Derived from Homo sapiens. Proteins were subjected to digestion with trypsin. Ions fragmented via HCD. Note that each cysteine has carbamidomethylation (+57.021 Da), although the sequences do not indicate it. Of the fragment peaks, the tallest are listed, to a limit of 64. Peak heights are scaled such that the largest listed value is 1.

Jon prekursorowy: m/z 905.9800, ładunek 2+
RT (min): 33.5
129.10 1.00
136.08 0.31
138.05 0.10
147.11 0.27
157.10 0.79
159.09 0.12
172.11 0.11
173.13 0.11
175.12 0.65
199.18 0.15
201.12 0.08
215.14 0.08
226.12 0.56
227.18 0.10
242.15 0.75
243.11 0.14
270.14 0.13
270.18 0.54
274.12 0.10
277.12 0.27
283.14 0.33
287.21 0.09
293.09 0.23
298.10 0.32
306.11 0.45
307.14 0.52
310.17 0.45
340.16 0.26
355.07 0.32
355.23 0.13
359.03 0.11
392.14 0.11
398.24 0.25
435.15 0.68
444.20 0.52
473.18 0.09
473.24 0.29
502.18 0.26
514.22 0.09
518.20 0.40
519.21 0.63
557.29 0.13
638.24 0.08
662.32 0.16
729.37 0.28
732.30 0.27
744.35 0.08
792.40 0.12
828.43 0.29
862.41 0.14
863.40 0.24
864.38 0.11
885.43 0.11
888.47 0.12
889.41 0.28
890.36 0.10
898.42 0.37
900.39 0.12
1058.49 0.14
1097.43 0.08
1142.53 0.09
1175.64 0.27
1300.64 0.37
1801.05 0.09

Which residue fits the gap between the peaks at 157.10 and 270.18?
They sit 113.08 apart, and that matches leucine or isoleucine (L/I) (residue mass 113.08).

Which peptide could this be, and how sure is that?
1. [Carbamyl]-ILQINKDDVTALHCK (confidence 99%)

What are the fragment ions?
129.10: a1 | 147.11: y1 | 157.10: b1 | 270.18: b2 | 307.14: y2 | 355.23: LQI internal | 398.24: b3 | 444.20: y3 | 557.29: y4 | 729.37: y6 | 828.43: y7 | 1058.49: y9 | 1300.64: y11

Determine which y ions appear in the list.
y1, y2, y3, y4, y6, y7, y9 and y11.